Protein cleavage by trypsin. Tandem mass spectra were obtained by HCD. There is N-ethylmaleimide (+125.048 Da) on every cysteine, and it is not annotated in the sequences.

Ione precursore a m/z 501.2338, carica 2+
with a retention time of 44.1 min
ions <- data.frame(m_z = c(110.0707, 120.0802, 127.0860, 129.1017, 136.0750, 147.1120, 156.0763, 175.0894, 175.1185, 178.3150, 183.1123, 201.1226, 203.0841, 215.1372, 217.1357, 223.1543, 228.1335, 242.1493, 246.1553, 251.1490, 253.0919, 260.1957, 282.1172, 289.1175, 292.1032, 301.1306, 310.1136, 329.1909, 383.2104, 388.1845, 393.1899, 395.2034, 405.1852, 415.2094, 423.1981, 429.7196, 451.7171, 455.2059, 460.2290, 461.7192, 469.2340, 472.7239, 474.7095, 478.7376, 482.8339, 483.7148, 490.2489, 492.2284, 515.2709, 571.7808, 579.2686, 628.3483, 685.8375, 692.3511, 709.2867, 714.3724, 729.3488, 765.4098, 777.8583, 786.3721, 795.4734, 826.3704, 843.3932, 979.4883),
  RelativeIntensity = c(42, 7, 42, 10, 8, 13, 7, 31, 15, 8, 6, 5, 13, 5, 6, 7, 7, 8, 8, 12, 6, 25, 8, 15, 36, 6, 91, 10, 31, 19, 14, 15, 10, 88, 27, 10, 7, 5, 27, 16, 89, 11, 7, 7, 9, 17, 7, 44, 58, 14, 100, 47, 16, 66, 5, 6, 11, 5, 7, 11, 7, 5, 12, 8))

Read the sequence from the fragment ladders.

With m/z 501.2338 and charge 2+, the precursor has a neutral mass of 1000.453 Da.

y ions, from the C-terminus, starting at water plus a proton (19.018):
y1 175.1185: +156.1007 = R
y2 246.1553: +71.0368 = A
y3 393.1899: +147.0346 = M(+15.99)
y4 579.2686: +186.0787 = W
y5 692.3511: +113.0825 = L/I
Taking the last y ion from MH+ leaves 309.11 = an unresolved gap

b series, N-terminal residue first, counted from a proton (1.007):
b 310.1136: +309.1063 = an unresolved gap
b 423.1981: +113.0845 = L/I

Combined: (309.1063 Da)LWM(ox)AR. These steps give only the mass of each gap. L = Leu or Ile.

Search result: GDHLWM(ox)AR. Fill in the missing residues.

309.1063 Da is GDH, whose residues add up to 309.107.
Total: 1000.455 Da calculated, 1000.453 Da from the precursor.

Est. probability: 98%
Peak assignments:
m/z 175.1185: y1
m/z 246.1553: y2
m/z 393.1899: y3
m/z 579.2686: y4
m/z 692.3511: y5
m/z 415.2094: y6^2+
m/z 472.7239: y7^2+
m/z 310.1136: b3
m/z 423.1981: b4
m/z 329.1909: y3-CH4SO
m/z 515.2709: y4-CH4SO
m/z 765.4098: y6-CH4SO
m/z 383.2104: y6-CH4SO^2+
m/z 292.1032: b3-H2O
m/z 405.1852: b4-H2O
m/z 282.1172: a3
m/z 395.2034: a4
m/z 469.2340: prec-CH4SO^2+
m/z 492.2284: prec-H2O^2+
m/z 223.1543: HL-CO internal
m/z 251.1490: HL internal
m/z 253.0919: DH internal
m/z 110.0707: H immonium